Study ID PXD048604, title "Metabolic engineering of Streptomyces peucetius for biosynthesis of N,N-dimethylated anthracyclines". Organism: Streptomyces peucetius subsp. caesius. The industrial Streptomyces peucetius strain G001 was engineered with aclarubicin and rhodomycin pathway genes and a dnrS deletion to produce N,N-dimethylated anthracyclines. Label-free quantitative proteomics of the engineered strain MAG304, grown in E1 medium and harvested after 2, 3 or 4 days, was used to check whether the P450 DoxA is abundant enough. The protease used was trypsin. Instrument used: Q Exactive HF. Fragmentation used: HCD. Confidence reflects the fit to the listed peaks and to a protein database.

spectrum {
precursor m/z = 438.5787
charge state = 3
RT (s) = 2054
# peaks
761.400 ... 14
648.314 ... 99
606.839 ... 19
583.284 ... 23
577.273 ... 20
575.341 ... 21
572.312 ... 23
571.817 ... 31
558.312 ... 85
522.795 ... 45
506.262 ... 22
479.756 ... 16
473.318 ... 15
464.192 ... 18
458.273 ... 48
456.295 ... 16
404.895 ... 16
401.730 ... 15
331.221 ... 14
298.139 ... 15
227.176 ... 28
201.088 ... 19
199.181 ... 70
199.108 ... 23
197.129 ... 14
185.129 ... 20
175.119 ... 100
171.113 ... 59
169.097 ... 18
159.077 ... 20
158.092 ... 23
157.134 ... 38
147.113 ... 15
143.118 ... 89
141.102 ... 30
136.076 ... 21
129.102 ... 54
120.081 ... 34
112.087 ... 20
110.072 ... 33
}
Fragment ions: 175.119 y1; 558.312 y10++; 171.113 a2; 458.273 y8++; 522.795 y9++; 158.092 y1-NH3; 199.108 b2; 112.087 imm R-NH3; 606.839 y11++; 404.895 y11+++; 401.730 y7++; 298.139 PAE internal; 331.221 y2
Rank 1: TPAEISAALERR (0.99)
Modifications: none
Calculated mass: 1312.7099 Da
Error: +3.3 ppm
Cleavages seen: 7 of 11
Measured neutral mass: 1312.714 Da
Residues the ladder does not order: S6-E10
Further peaks fit a co-eluting peptide: LLAIC(+57.02)ER, 2+, precursor 437.75. Ions: 227.176 b2; 464.192 y3; 577.273 y4; 648.314 y5; 761.400 y6